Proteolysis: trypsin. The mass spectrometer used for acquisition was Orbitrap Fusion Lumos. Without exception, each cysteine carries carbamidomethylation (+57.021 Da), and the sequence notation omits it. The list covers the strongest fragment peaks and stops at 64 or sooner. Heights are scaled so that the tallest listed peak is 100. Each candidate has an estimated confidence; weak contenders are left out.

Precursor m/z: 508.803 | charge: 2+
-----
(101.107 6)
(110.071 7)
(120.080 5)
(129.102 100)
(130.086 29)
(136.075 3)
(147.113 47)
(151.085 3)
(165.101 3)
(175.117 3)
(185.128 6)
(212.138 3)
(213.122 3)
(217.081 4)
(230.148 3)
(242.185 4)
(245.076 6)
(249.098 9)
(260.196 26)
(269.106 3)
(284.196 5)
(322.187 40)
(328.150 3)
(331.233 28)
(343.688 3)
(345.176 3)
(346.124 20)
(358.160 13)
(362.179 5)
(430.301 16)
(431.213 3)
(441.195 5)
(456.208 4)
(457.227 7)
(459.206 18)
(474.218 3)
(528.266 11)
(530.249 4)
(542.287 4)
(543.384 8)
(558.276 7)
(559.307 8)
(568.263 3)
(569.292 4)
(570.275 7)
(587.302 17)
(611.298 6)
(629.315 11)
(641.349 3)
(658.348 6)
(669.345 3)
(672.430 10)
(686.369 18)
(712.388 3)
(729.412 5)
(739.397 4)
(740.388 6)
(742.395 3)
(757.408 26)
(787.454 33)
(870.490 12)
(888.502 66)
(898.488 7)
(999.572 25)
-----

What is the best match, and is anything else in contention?
KTDEIVALK
ID confidence: confident

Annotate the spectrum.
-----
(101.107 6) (a(1))
(110.071 7) (?)
(120.080 5) (?)
(129.102 100) (y(1)-H2O)
(130.086 29) (y(1)-NH3)
(136.075 3) (?)
(147.113 47) (y(1))
(151.085 3) (?)
(165.101 3) (?)
(175.117 3) (?)
(185.128 6) (int(AL))
(212.138 3) (b(2)-H2O)
(213.122 3) (b(2)-NH3)
(217.081 4) (int(TD))
(230.148 3) (b(2))
(242.185 4) (y(2)-H2O)
(245.076 6) (int(DE))
(249.098 9) (?)
(260.196 26) (y(2))
(269.106 3) (?)
(284.196 5) (int(IVA))
(322.187 40) (?)
(328.150 3) (b(3)-NH3)
(331.233 28) (y(3))
(343.688 3) (b(6)++)
(345.176 3) (b(3))
(346.124 20) (int(TDE))
(358.160 13) (int(DEI))
(362.179 5) (?)
(430.301 16) (y(4))
(431.213 3) (?)
(441.195 5) (?)
(456.208 4) (b(4)-H2O)
(457.227 7) (int(DEIV))
(459.206 18) (int(TDEI))
(474.218 3) (b(4))
(528.266 11) (?)
(530.249 4) (?)
(542.287 4) (?)
(543.384 8) (y(5))
(558.276 7) (?)
(559.307 8) (a(5))
(568.263 3) (?)
(569.292 4) (b(5)-H2O)
(570.275 7) (b(5)-NH3)
(587.302 17) (b(5))
(611.298 6) (?)
(629.315 11) (?)
(641.349 3) (?)
(658.348 6) (?)
(669.345 3) (b(6)-NH3)
(672.430 10) (y(6))
(686.369 18) (b(6))
(712.388 3) (?)
(729.412 5) (a(7))
(739.397 4) (b(7)-H2O)
(740.388 6) (b(7)-NH3)
(742.395 3) (?)
(757.408 26) (b(7))
(787.454 33) (y(7))
(870.490 12) (b(8))
(888.502 66) (y(8))
(898.488 7) (?)
(999.572 25) (?)
-----

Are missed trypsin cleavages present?
Yes: after K1 (1 in all).

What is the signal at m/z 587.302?
The identity of the m/z 587.302 peak is b(5): the first 5 residues (KTDEI), charge 1+.